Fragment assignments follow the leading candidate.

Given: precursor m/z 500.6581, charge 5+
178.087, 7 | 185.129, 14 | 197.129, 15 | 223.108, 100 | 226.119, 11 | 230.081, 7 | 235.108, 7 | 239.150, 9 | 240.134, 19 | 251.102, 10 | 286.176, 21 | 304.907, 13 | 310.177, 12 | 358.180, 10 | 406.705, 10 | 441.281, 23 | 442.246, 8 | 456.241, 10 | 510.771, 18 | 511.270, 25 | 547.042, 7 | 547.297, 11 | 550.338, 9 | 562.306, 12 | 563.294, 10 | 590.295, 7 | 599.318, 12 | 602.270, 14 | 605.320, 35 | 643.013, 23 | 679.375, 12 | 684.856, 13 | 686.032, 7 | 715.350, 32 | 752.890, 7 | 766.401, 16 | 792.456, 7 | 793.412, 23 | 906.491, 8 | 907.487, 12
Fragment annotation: 223.108 a(2), 251.102 b(2), 511.270 y(12)(3+), 550.338 y(4), 679.375 y(5), 684.856 y(11)(2+), 766.401 y(12)(2+), 792.456 y(6)
Proposed sequence: SYM(ox)TKNVKYADKDFLEKQKF - good
PTMs: oxidation on M3; Formula: C114H175N27O34S; Calculated monoisotopic mass: 2498.2515 Da; Error: +1.0 ppm; Intensity explained: 31%; Backbone bonds with an ion: 6 of 19; Taxon: Hermetia illucens

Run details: The analysed material came from Hermetia illucens. Recorded for this sample: material: whole larvae; time: fifth-instar larvae, 24 h after challenge; treatment: untreated control; extract: 8 M urea lysate, ultrafiltration filtrate (peptides). Protease treatment was omitted before the peptides were measured. The measurements used Q Exactive HF-X as the mass spectrometer and HCD for fragmentation.